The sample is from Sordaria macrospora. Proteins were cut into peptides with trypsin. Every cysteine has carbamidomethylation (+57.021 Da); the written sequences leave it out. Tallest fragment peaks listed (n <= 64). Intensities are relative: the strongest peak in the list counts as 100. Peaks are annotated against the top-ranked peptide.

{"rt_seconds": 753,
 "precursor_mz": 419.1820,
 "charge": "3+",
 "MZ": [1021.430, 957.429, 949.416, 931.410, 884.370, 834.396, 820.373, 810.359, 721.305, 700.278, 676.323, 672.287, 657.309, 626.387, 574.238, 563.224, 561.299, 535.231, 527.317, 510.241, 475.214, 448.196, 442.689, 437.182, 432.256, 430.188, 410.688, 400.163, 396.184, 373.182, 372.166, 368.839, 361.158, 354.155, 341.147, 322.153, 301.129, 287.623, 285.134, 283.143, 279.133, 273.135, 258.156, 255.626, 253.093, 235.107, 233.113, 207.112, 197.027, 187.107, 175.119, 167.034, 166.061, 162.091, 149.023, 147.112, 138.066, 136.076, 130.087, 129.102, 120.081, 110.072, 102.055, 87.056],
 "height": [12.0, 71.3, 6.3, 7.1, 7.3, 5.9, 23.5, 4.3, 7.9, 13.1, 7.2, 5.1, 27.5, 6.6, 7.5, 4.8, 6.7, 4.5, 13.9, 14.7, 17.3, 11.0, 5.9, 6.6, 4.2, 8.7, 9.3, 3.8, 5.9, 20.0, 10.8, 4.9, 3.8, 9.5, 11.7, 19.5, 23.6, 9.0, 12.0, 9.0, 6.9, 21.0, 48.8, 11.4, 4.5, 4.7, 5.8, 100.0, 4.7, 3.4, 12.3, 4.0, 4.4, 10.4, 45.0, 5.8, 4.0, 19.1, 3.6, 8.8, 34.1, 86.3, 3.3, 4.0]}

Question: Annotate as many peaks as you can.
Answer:
175.119: y1 +R
322.153: y2 +M(ox)
437.182: y3 +D
574.238: y4 +H
287.623: y4++
721.305: y5 +F
361.158: y5++
884.370: y6 +Y
442.689: y6++
1021.430: y7 +H
341.147: y7+++
235.107: b2 +SF
372.166: b3 +H
535.231: b4 +Y
258.156: y2-CH4SO
373.182: y3-CH4SO
510.241: y4-CH4SO
255.626: y4-CH4SO++
657.309: y5-CH4SO
820.373: y6-CH4SO
410.688: y6-CH4SO++
957.429: y7-CH4SO
354.155: b3-H2O
207.112: a2
400.163: int FHD
448.196: int FHY
563.224: int YFHD
110.072: imm H
120.081: imm F
136.076: imm Y

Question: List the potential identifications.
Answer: SFHYFHDM(ox)R [high]